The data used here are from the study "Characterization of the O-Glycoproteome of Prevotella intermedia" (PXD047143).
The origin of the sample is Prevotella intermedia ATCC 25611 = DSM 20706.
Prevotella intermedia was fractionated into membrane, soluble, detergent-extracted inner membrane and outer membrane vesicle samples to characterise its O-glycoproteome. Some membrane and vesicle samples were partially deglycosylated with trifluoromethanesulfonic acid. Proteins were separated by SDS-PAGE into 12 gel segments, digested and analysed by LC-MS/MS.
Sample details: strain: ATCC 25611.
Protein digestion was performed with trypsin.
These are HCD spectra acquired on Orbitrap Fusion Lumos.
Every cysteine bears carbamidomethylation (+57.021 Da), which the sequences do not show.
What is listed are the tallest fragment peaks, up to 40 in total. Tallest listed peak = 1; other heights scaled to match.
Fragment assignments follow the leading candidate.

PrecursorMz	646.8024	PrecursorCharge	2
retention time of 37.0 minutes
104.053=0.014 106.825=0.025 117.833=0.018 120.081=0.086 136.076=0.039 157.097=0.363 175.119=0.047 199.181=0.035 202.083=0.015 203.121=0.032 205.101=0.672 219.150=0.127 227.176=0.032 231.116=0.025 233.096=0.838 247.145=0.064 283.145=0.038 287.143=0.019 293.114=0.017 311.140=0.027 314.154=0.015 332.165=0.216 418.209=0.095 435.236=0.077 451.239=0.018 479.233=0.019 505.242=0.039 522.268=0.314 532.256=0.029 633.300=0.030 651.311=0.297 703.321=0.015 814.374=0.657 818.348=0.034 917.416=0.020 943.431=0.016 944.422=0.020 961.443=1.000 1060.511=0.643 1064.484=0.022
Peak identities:
y1	175.119
y3	435.236
y4	522.268
y5	651.311
y6	814.374
y7	961.443
y8	1060.511
b2	233.096
b3	332.165
b4	479.233
y3-NH3	418.209
y4-NH3	505.242
y5-H2O	633.300
y7-H2O	943.431
y7-NH3	944.422
b3-H2O	314.154
a2	205.101
a4	451.239
internal MV-CO	203.121
internal VF-CO	219.150
internal MV	231.116
internal VF	247.145
internal FY-CO	283.145
internal YE	293.114
internal FY	311.140
Imm-M	104.053
Imm-F	120.081
Imm-Y	136.076
Sequence: TMVFYESPYR [99%]
PTMs: none | Molecular formula: C60H85N13O17S | Mass error: -0.4 ppm | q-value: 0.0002 | Protein's organism: Prevotella intermedia